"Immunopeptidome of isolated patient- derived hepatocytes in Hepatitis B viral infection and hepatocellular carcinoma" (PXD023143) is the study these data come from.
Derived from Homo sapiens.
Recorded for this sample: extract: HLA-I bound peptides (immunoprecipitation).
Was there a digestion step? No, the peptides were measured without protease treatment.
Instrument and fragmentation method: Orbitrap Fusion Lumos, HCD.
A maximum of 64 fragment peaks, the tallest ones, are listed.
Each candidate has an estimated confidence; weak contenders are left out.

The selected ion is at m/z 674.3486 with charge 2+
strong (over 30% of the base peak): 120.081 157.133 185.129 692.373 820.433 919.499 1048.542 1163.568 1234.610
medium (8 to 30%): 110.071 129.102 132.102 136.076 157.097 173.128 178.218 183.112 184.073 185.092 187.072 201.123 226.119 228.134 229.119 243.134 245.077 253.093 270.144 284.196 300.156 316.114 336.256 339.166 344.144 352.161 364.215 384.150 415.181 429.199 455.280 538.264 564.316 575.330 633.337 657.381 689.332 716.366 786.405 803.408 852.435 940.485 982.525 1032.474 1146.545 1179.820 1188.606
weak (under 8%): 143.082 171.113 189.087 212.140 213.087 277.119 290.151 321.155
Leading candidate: IADEVQQRFEL
Certainty: confident
Modifications: none
Mass error: -0.3 ppm
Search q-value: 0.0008
Taxon: Homo sapiens
Neutral mass: 1346.683 Da
Order taken from the database: F9-E10
Peak assignments: y1 = 132.102; y4 = 564.316; y5 = 692.373; y6 = 820.433; y7 = 919.499; y8 = 1048.542; y9 = 1163.568; y10 = 1234.610; b2 = 185.129; b3 = 300.156; b4 = 429.199; b8 = 940.485; y2-H2O = 243.134; y6-NH3 = 803.408; y9-NH3 = 1146.545; a2 = 157.133; internal-AD = 187.072; internal-EV-CO = 201.123; internal-VQ = 228.134; internal-EV = 229.119; internal-DE = 245.077; internal-FE = 277.119; internal-ADE = 316.114; internal-DEV = 344.144; internal-ADEV = 415.181; Imm-F = 120.081